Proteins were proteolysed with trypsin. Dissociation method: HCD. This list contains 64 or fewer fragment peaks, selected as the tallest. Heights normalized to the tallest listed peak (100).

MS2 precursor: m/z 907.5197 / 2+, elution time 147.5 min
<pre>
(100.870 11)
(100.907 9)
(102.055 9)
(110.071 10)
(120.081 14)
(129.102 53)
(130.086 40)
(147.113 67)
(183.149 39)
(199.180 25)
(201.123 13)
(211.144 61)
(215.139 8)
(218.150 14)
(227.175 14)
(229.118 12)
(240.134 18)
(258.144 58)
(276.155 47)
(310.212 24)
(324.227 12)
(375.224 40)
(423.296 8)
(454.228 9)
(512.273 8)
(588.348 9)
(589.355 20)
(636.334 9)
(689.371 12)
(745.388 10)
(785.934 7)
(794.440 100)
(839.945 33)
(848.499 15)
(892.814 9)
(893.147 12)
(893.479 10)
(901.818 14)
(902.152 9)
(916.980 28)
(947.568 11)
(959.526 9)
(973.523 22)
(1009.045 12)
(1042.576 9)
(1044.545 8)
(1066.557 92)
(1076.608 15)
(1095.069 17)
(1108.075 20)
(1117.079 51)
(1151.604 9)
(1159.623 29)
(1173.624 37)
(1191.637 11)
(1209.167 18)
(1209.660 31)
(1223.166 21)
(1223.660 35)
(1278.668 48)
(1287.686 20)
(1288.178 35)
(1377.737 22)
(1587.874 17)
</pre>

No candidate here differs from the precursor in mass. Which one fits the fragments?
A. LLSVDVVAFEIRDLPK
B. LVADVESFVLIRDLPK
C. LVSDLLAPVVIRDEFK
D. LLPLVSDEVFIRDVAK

The answer is D.

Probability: 0.99
Peaks accounted for: 102.055: imm(E) | 120.081: imm(F) | 129.102: y1-H2O | 130.086: y1-NH3 | 147.113: y1 | 199.180: a2 | 201.123: y2-NH3 | 218.150: y2 | 227.175: b2 | 310.212: PLV internal | 324.227: b3 | 423.296: LPLV internal | 512.273: PLVSD internal | 588.348: y5 | 689.371: y12 2+ | 785.934: y14-NH3 2+ | 794.440: y14 2+ | 848.499: y7 | 947.568: y8 | 1076.608: y9 | 1173.624: y10-H2O | 1191.637: y10 | 1278.668: y11 | 1377.737: y12 | 1587.874: y14